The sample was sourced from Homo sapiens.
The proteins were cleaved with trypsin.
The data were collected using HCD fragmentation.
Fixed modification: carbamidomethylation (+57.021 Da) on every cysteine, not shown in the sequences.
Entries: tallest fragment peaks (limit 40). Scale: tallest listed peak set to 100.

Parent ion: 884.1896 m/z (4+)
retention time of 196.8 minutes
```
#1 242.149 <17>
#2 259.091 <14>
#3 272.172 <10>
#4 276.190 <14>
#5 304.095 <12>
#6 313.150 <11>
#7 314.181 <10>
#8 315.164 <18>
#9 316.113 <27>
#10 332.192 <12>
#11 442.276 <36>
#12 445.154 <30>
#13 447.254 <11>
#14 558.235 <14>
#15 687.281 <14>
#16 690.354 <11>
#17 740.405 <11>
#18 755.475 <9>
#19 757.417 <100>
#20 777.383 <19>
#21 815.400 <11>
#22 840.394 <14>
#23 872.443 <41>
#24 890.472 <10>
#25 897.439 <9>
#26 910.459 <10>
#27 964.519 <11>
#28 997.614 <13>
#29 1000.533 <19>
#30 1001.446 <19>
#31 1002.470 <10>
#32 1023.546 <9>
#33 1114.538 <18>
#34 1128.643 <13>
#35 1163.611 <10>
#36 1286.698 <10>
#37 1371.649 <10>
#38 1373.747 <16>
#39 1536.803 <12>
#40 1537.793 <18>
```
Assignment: DAEELEKWIQEKLQIASDENYKDPTNLQGK selected as M+1
Certainty: fairly high
Monoisotopic mass: 3531.7369 Da
Matched intensity: 58%
Measured neutral mass: 3532.729 Da (M+1 peak)
Assignments:
m/z 757.417: y7
m/z 872.443: y8
m/z 445.154: b4
m/z 316.113: b3
m/z 1001.446: b8
m/z 1000.533: y9
m/z 1114.538: b9
m/z 315.164: y3-NH3
m/z 242.149: int(IQ)
m/z 840.394: y15++
m/z 558.235: b5
m/z 259.091: int(EE)
m/z 687.281: b6
m/z 332.192: y3
m/z 313.150: int(PTN)
m/z 314.181: y3-H2O
m/z 1371.649: b11
m/z 1163.611: y10